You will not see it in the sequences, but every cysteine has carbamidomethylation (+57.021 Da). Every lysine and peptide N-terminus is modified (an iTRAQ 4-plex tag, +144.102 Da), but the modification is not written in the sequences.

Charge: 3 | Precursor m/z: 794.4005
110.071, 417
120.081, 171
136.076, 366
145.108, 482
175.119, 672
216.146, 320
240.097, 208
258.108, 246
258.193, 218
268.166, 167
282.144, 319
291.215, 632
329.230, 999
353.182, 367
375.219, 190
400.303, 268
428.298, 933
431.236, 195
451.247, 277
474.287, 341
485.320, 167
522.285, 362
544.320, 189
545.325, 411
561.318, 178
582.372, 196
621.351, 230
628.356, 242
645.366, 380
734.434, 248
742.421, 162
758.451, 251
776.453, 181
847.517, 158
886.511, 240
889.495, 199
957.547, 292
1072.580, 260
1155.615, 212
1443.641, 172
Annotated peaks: 175.119 = y(1) +R, 431.236 = y(3) +QQ, 544.320 = y(4) +L, 645.366 = y(5) +T, 758.451 = y(6) +L, 886.511 = y(7) +Q, 957.547 = y(8) +A, 1072.580 = y(9) +D, 375.219 = b(2) +VM, 474.287 = b(3) +V, 545.325 = b(4) +A, 628.356 = b(5)-H2O, 145.108 = whole tag
Candidates:
#1 VMVATQQEM[Oxidation]MDAQLTLQQR [0.45]
#2 VMVATQQEMM[Oxidation]DAQLTLQQR [0.45]
Source protein: NADH dehydrogenase [ubiquinone] 1 beta subcomplex subunit 7 (Ndufb7, Q9CR61)
Residues: 38-56
Protein's organism: Mus musculus
Precursor neutral mass: 2380.180 Da

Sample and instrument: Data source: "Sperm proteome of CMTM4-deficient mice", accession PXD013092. The sample is from Mus musculus. The sample: material: sperm; itraq mix: Cmtm4 knockout and wild type. Proteolysis was carried out with trypsin. MS instrument: Q Exactive.